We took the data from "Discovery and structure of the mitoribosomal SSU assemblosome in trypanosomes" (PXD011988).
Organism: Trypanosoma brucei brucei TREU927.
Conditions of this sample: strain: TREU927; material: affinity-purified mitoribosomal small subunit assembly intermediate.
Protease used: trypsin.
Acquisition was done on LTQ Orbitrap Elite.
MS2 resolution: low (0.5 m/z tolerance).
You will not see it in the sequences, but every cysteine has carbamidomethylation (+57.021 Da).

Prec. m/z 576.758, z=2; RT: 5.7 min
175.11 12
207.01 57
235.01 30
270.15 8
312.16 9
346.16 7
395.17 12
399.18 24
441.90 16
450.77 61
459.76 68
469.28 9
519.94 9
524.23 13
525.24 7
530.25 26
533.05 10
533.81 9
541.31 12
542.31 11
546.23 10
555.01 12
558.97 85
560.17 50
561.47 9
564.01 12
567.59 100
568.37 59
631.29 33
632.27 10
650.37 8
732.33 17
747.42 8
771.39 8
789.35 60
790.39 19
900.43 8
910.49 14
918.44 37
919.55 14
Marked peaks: 175.11 (y1 +R), 312.16 (y2 +H), 399.18 (y3 +S), 530.25 (y4 +M), 631.29 (y5 +T), 732.33 (y6 +T), 789.35 (y7 +G), 395.17 (y7^2), 918.44 (y8 +E), 459.76 (y8^2), 235.01 (b2 +SF), 771.39 (y7-H2O), 900.43 (y8-H2O), 524.23 (y9-H2O^2), 346.16 (b3-H2O), 207.01 (a2), 567.59 (p-H2O^2), 632.27 (y5 isotope), 790.39 (y7 isotope), 919.55 (y8 isotope)
Proposed sequence: SFEGTTMSHR (confidence 0.99)
Theoretical neutral mass: 1151.5030 Da
Explained intensity: 57%
Cleavages seen: 8 of 9
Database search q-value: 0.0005
Protein's organism: Trypanosoma brucei